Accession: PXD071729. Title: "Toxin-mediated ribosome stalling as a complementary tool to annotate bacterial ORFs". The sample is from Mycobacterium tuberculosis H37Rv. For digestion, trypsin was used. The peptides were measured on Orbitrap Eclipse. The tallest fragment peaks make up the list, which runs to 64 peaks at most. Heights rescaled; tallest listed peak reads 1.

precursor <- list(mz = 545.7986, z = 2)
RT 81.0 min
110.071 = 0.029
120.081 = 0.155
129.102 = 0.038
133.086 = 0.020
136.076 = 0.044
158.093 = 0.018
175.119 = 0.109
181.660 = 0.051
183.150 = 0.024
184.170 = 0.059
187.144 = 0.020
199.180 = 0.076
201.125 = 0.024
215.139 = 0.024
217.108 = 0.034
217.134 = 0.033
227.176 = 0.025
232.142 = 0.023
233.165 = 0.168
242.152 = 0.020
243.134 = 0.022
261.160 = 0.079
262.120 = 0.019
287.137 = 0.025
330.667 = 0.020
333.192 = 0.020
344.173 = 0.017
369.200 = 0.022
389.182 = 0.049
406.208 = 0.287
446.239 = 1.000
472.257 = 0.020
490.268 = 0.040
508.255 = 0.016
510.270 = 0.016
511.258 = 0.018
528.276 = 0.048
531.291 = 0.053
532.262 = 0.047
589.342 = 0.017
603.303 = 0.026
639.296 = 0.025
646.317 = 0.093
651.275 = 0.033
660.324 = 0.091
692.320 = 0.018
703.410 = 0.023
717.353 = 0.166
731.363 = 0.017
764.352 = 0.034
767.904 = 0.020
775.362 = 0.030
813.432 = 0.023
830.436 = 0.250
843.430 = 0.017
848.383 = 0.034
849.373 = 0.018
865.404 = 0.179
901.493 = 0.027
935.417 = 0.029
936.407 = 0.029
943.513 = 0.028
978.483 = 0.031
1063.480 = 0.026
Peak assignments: y1 at 175.119 | y4 at 531.291 | y5 at 646.317 | y6 at 717.353 | y7 at 830.436 | y8 at 943.513 | b2 at 261.160 | y1-NH3 at 158.093 | a2 at 233.165 | imm F at 120.081
Best hit: FLLADEINR
Match confidence: 99%
Modified residues: none
Molecular formula: C49H79N13O15
Precursor error: +0.7 ppm
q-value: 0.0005
From protein: Chaperone MoxR1 (moxR1, Q79FN7)
Taxon: Mycobacterium tuberculosis